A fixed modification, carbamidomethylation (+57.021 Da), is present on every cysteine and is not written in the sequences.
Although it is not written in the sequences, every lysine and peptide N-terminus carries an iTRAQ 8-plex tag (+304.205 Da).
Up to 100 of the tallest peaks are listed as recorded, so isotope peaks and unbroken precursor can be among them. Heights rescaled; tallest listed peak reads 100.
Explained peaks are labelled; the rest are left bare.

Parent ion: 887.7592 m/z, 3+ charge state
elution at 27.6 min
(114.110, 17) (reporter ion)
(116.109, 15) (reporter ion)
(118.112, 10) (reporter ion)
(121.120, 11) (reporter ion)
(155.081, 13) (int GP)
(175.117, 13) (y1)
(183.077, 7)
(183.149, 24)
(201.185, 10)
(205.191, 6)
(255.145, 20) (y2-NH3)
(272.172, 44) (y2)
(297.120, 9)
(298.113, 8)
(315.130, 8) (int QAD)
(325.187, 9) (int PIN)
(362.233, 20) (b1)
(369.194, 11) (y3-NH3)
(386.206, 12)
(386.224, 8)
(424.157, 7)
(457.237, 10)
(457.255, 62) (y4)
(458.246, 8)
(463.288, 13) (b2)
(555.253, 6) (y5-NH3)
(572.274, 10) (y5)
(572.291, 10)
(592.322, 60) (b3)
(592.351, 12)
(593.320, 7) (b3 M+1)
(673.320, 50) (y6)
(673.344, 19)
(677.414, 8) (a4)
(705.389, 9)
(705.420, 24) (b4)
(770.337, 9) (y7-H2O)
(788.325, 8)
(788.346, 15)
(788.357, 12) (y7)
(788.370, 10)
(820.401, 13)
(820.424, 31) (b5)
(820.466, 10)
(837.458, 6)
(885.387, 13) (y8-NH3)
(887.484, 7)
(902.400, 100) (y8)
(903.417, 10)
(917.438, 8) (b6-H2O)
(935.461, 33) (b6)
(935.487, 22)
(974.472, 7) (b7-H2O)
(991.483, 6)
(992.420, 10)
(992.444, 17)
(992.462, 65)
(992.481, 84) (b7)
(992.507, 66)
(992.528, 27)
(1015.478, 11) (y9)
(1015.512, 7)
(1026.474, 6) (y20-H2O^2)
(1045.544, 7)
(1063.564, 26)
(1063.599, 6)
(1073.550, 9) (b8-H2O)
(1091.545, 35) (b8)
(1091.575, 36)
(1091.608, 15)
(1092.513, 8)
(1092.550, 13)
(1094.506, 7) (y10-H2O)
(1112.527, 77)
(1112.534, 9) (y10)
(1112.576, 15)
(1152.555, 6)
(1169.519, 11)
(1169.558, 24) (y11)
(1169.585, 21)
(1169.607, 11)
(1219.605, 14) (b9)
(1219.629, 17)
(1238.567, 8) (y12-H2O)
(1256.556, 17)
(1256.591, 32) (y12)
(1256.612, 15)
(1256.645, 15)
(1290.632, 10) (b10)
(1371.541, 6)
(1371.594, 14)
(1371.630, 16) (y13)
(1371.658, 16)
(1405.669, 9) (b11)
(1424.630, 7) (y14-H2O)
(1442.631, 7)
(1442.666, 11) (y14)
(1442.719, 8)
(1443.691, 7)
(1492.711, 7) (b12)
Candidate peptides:
* GTELDDGVQADSGPINDTDANPR (firm, 99%)
Modifications: only the fixed ones; Elemental formula: C101[13C]7H173N32[15N]O45; Theoretical neutral mass: 2660.2468 Da; Mass error: +3.3 ppm; Intensity explained: 53%; Protein match: Caspase 7 (CASP7, A0ABI7W2H1); Position in protein: 187-209; Taxon: Felis catus; Neutral mass: 2660.256 Da

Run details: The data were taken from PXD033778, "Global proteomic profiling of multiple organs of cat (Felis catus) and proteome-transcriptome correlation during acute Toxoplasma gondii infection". The sample is from Felis catus. Sample details: time: 7 days post-infection. Proteins were proteolysed with trypsin. Mass spectrometer: TripleTOF 5600.